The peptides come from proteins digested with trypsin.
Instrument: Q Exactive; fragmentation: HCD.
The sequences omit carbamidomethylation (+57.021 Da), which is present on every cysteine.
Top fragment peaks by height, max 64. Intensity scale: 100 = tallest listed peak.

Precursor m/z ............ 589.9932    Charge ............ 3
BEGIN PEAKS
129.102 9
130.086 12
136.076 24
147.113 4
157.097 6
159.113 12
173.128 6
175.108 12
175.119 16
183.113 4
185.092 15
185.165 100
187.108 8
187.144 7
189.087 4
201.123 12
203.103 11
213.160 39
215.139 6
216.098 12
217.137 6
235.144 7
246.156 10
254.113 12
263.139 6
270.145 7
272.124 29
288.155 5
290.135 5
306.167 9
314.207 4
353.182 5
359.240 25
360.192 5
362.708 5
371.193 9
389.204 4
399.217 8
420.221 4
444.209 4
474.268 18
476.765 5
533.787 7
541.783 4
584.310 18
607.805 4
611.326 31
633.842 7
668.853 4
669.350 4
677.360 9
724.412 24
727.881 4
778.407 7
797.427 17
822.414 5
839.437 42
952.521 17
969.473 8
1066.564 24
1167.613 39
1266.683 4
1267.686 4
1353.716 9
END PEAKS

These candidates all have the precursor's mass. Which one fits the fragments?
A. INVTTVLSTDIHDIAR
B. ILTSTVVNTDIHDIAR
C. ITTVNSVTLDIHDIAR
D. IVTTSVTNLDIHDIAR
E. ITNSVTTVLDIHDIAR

Select D (IVTTSVTNLDIHDIAR).

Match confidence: 0.99
Peak identities: {"175.119": "y1", "246.156": "y2", "359.240": "y3", "474.268": "y4", "611.326": "y5", "306.167": "y5++", "724.412": "y6", "362.708": "y6++", "839.437": "y7", "420.221": "y7++", "952.521": "y8", "476.765": "y8++", "1066.564": "y9", "533.787": "y9++", "1167.613": "y10", "584.310": "y10++", "1266.683": "y11", "633.842": "y11++", "1353.716": "y12", "677.360": "y12++", "727.881": "y13++", "778.407": "y14++", "213.160": "b2", "314.207": "b3", "797.427": "b15++", "822.414": "y7-NH3", "668.853": "y12-NH3++", "185.165": "a2", "159.113": "internal SV-CO", "173.128": "internal VT-CO", "175.108": "internal TT-CO", "183.113": "internal VT-H2O", "185.092": "internal TT-H2O", "187.108": "internal SV", "189.087": "internal TS", "201.123": "internal VT", "203.103": "internal TT", "216.098": "internal TN", "270.145": "internal TSV-H2O", "272.124": "internal TTS-H2O", "288.155": "internal TSV", "290.135": "internal TTS", "389.204": "internal VTTS", "444.209": "internal TNLD", "669.350": "y12-NH3++ iso1", "1267.686": "y11 iso1"}